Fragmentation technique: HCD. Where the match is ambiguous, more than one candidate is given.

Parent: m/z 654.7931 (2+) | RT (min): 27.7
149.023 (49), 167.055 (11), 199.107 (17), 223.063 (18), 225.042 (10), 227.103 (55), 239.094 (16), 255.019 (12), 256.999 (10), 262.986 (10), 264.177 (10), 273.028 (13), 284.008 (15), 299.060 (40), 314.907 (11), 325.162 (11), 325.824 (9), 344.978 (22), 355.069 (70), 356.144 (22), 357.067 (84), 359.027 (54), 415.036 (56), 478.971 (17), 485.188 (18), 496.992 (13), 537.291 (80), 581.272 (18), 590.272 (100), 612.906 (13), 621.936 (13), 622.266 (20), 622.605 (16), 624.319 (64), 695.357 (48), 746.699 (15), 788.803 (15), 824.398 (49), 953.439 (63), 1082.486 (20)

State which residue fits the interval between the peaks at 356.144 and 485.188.
The interval measures 129.044 and matches glutamate (E), residue mass 129.043.

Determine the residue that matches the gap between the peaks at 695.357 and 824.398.
The spacing comes out at 129.041. That corresponds to glutamate (E), residue mass 129.043.

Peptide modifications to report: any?
Modified: yes (acetylation on the N-terminus).

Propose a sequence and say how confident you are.
[Acetyl]-SPEEEASPHQR (confidence 0.99)

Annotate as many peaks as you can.
a2 at 199.107, b2 at 227.103, b3 at 356.144, b4 at 485.188, y4 at 537.291, y10-H2O++ at 581.272, y10++ at 590.272, y5 at 624.319, y6 at 695.357, y7 at 824.398, y8 at 953.439, y9 at 1082.486

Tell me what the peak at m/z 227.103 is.
What appears at m/z 227.103 is b2, namely the first 2 residues (SP), charge 1+.

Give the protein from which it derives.
Protein phosphatase 1 regulatory subunit 1B (PPP1R1B, Q9UD71), residues 46 to 56.

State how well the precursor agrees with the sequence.
A theoretical m/z of 654.7944 puts the error at -2.0 ppm.